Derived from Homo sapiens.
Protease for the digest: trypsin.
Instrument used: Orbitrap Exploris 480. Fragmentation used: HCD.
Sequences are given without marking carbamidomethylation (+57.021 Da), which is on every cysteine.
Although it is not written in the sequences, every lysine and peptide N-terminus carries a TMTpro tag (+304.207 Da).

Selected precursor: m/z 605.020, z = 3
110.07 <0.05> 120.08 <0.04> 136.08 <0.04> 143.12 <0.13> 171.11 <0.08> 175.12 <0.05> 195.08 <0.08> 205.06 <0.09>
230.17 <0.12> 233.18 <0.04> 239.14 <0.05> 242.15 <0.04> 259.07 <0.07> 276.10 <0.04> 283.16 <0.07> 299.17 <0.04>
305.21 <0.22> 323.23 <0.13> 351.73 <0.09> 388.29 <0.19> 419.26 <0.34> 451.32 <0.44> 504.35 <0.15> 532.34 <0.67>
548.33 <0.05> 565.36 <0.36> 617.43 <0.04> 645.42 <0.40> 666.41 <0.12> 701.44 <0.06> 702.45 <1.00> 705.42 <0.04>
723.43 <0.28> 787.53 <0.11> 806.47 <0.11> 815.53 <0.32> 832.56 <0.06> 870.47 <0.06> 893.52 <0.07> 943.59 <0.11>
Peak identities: 702.45 b4 | 532.34 b2 | 451.32 y1 | 645.42 b3 | 565.36 y2 | 419.26 b1 | 815.53 b5 | 723.43 y4 | 305.21 whole tag | 504.35 a2 | 143.12 internal-IG-CO | 666.41 y3 | 806.47 y5-CH4SO | 943.59 b6 | 787.53 a5 | 205.06 internal-M[+15.9949]G | 171.11 internal-IG | 870.47 y5 | 548.33 y2-NH3 | 242.15 internal-LQ | 617.43 a3 | 299.17 internal-GLQ | 276.10 internal-QM[+15.9949] | 705.42 y4-H2O
Hits:
1. NIIGLQM[+15.9949]GTNK [very strong, 99%]
Calculated monoisotopic mass: 1812.0424 Da
Matched intensity: 82%
Bonds covered: 10 of 10
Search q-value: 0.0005
Protein's organism: Homo sapiens
Neutral mass: 1812.038 Da
Residues whose order the peaks leave open: none